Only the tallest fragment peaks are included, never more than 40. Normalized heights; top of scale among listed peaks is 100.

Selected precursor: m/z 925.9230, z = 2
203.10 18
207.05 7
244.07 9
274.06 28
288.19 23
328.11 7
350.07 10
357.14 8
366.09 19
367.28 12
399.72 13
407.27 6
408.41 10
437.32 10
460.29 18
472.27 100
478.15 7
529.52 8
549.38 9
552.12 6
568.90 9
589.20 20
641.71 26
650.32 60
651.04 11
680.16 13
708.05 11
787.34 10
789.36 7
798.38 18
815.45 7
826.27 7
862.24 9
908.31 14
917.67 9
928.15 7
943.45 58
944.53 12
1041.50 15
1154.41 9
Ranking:
1. AMAYDQIDGAPEERER, near certain
Calculated mass: 1849.8265 Da | Mass error: +2.7 ppm | Share of listed intensity explained: 64% | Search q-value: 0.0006 | Source protein: Elongation factor Tu (tuf, P33166) | Protein's organism: Bacillus subtilis | Neutral mass: 1849.831 Da | Peptide ends: one end was not made by the enzyme
What each peak is: 203.10: b2 | 274.06: b3 | 437.32: b4 | 460.29: y3 | 472.27: y8++ | 529.52: y9++ | 552.12: b5 | 589.20: y4 | 650.32: y11++ | 680.16: b6 | 708.05: y12++ | 789.36: y13++ | 798.38: y6-NH3 | 815.45: y6 | 908.31: b8 | 943.45: y8 | 944.53: y8 13C | 1041.50: y9-NH3

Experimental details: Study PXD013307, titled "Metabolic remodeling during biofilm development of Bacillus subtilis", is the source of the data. Biological source: Bacillus subtilis subsp. subtilis NCIB 3610 = ATCC 6051 = DSM 10. Recorded for this sample: strain: NCIB 3610; material: pellicle biofilm cells; time: 28 h. Proteolysis was carried out with trypsin. Fragmentation mode: HCD. Low-resolution MS/MS; allow 0.5 m/z on fragment masses.